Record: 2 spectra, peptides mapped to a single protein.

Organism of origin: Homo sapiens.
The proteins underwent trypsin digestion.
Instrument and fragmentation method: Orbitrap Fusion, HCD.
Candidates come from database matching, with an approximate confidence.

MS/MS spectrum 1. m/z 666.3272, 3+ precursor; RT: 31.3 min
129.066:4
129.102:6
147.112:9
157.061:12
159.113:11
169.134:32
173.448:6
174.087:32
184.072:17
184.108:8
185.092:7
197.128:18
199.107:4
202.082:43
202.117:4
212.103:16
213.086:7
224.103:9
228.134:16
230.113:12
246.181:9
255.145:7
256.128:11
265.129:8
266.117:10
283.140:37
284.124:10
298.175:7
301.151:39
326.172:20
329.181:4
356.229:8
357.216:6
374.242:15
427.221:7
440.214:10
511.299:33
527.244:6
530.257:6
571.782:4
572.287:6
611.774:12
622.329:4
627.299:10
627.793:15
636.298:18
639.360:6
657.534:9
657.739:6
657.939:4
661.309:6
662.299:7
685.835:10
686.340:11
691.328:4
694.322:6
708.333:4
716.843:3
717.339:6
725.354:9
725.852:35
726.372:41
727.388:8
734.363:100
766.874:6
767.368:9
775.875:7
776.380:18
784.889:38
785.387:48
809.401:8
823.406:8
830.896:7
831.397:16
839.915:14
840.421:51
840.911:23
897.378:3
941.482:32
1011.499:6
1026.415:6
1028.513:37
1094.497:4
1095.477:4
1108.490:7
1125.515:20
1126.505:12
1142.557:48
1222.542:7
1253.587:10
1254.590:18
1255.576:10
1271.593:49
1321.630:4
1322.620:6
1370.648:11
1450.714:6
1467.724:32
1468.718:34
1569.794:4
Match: NSVQTPVENSTNSQHQVK
P(correct): 99%
Explained peaks:
m/z 147.112: y1
m/z 246.181: y2
m/z 374.242: y3
m/z 511.299: y4
m/z 639.360: y5
m/z 840.421: y7
m/z 941.482: y8
m/z 1028.513: y9
m/z 1142.557: y10
m/z 571.782: y10++
m/z 636.298: y11++
m/z 1370.648: y12
m/z 685.835: y12++
m/z 1467.724: y13
m/z 734.363: y13++
m/z 784.889: y14++
m/z 202.082: b2
m/z 301.151: b3
m/z 530.257: b5
m/z 726.372: b7
m/z 1271.593: b12
m/z 129.102: y1-H2O
m/z 356.229: y3-H2O
m/z 357.216: y3-NH3
m/z 622.329: y5-NH3
m/z 823.406: y7-NH3
m/z 1011.499: y9-NH3
m/z 1125.515: y10-NH3
m/z 1254.590: y11-NH3
m/z 627.793: y11-NH3++
m/z 1450.714: y13-NH3
m/z 725.354: y13-H2O++
m/z 725.852: y13-NH3++
m/z 775.875: y14-H2O++
m/z 776.380: y14-NH3++
m/z 839.915: y15-H2O++
m/z 184.072: b2-H2O
m/z 283.140: b3-H2O
m/z 284.124: b3-NH3
m/z 1253.587: b12-H2O
m/z 174.087: a2
m/z 169.134: PV-CO internal
m/z 197.128: PV internal
m/z 199.107: TP internal
m/z 202.117: QT-CO internal
m/z 212.103: QT-H2O internal
m/z 228.134: VQ internal
m/z 230.113: QT internal
m/z 298.175: TPV internal
m/z 326.172: PVE internal
m/z 329.181: VQT internal
m/z 427.221: TPVE internal
m/z 440.214: PVEN internal
m/z 527.244: PVENS internal
m/z 686.340: y12++ 13C
m/z 785.387: y14++ 13C
m/z 1468.718: y13 13C

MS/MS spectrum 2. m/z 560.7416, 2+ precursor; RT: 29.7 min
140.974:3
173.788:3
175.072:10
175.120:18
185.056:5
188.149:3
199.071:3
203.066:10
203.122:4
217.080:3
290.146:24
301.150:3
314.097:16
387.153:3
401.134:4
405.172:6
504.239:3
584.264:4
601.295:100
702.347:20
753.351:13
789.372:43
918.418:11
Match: DSESTPVDDR
P(correct): 99%
Explained peaks:
m/z 175.120: y1
m/z 290.146: y2
m/z 405.172: y3
m/z 504.239: y4
m/z 601.295: y5
m/z 301.150: y5++
m/z 702.347: y6
m/z 789.372: y7
m/z 918.418: y8
m/z 203.066: b2
m/z 584.264: y5-NH3
m/z 185.056: b2-H2O
m/z 314.097: b3-H2O
m/z 401.134: b4-H2O
m/z 175.072: a2
m/z 199.071: SE-H2O internal
m/z 217.080: SE internal

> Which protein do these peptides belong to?
Probable ATP-dependent RNA helicase DDX20 (DDX20, Q9UHI6).

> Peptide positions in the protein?
NSVQTPVENSTNSQHQVK (548-565), DSESTPVDDR (684-693).

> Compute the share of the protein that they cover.
The covered part amounts to 28 of 824 residues (3%).